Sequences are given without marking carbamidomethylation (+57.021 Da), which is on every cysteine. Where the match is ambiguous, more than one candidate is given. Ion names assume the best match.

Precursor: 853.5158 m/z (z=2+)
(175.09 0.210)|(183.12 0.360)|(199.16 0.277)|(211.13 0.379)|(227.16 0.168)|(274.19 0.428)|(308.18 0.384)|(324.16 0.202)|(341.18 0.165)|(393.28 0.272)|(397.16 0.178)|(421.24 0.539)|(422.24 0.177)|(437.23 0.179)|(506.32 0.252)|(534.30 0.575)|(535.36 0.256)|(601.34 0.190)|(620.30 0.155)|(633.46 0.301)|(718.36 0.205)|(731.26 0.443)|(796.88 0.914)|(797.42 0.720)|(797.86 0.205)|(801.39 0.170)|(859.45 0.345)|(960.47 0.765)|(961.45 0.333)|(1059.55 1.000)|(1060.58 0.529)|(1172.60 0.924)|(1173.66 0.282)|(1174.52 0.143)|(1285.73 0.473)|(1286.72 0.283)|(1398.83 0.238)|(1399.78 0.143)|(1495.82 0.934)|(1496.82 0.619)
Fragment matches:
175.09: y1 +R
274.19: y2 +V
731.26: y7
859.45: y8 +Q
960.47: y9 +T
1059.55: y10 +V
1172.60: y11 +L
1285.73: y12 +L
1398.83: y13 +L
1495.82: y14 +P
796.88: y15(2+) +P
211.13: b2 +LP
308.18: b3 +P
421.24: b4 +L
534.30: b5 +L
183.12: a2
393.28: a4
506.32: a5
718.36: a7
422.24: b4+i
535.36: b5+i
961.45: y9+i
1060.58: y10+i
1399.78: y13+i
1496.82: y14+i
Proposed sequence: LPPLLLVTQGASLEVR (99%)
Modifications: none; Monoisotopic mass: 1705.0138 Da; Matched intensity: 76%; Backbone bonds with an ion: 11 of 15; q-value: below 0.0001; Taxon: Trichodesmium erythraeum

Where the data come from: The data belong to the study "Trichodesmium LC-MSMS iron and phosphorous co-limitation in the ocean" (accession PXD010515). Derived from Trichodesmium erythraeum IMS101. The sample: strain: IMS101. The enzyme used for digestion was trypsin. Recorded on Orbitrap Fusion. MS2 resolution: low (0.5 m/z tolerance).